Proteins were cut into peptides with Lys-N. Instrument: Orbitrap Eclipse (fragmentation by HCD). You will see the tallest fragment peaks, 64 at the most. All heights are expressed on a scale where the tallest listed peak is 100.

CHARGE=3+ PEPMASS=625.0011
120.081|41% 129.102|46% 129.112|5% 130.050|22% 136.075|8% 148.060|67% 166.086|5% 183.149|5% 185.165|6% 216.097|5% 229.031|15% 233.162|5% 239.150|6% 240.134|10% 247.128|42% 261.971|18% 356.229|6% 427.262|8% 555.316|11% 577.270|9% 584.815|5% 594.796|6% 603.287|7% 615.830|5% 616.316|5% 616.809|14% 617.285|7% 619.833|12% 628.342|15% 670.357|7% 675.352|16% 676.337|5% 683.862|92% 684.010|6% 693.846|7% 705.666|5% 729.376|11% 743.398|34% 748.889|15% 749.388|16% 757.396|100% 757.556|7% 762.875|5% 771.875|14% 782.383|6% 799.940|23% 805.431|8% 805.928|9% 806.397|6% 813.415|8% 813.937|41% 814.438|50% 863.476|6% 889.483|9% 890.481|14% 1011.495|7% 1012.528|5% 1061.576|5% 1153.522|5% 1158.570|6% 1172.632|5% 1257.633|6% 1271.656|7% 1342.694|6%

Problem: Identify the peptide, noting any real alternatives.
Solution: KQVAQQEAQRAQFLVE
Match probability: 0.99

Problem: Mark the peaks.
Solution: 120.081 -> b2-18^2; 129.112 -> immonium R; 130.050 -> y1-18; 148.060 -> y1; 239.150 -> b2-18; 240.134 -> b2-17; 247.128 -> y2; 356.229 -> b3; 427.262 -> b4; 619.833 -> b11^2; 675.352 -> b12-17^2; 683.862 -> b12^2; 748.889 -> b13-17^2; 749.388 -> b13-17^2 isotope; 757.396 -> b13^2; 805.431 -> b14-17^2; 805.928 -> b14-17^2 isotope; 813.937 -> b14^2; 814.438 -> b14^2 isotope; 863.476 -> b15^2; 1061.576 -> y9

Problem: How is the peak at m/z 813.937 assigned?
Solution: Peak m/z 813.937 -> b14^2: the first 14 residues (KQVAQQEAQRAQFL), charge 2+.

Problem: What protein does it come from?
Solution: Prohibitin-2 (PHB2, Q99623), residues 200 to 215.